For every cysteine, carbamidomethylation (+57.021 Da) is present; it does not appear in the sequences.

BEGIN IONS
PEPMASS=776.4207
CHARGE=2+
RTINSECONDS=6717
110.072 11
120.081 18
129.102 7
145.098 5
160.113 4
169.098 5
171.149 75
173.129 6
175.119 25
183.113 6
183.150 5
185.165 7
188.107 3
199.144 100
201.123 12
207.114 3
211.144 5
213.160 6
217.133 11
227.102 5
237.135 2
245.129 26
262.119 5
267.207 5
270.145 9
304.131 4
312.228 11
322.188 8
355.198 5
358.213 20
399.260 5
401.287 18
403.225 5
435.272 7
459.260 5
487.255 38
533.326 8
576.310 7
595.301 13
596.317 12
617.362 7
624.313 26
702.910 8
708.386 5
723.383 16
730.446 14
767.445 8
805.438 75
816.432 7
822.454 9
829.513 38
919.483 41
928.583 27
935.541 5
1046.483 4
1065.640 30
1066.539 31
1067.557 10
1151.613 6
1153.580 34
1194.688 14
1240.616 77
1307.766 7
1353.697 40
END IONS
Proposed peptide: VVISSFNPLCLFR
Certainty: 50%
Alternatives: VVLSSFNPLCLFR (50%)
Mass alone cannot separate the I and L versions.
Fragment matches (top candidate):
m/z 120.08: Imm-F
m/z 171.15: a_2
m/z 173.13: int(IS-CO)
m/z 175.12: y_1
m/z 183.11: int(IS-H2O)
m/z 183.15: int(PL-CO)
m/z 185.17: int(VI-CO)
m/z 199.14: b_2
m/z 201.12: int(IS)
m/z 211.14: int(PL)
m/z 213.16: int(VI)
m/z 262.12: int(FN)
m/z 312.23: b_3
m/z 322.19: y_2
m/z 399.26: b_4
m/z 403.23: y_6++
m/z 435.27: y_3
m/z 595.30: y_4
m/z 708.39: y_5
m/z 805.44: y_6
m/z 919.48: y_7
m/z 1153.58: y_9
m/z 1240.62: y_10
m/z 1353.70: y_11

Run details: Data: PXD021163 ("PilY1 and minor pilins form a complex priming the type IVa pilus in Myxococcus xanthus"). The sample under study is from Myxococcus xanthus DK 1622. The sample: strain: DK1622 derivative. Protease used: trypsin. Instrument used: Q Exactive.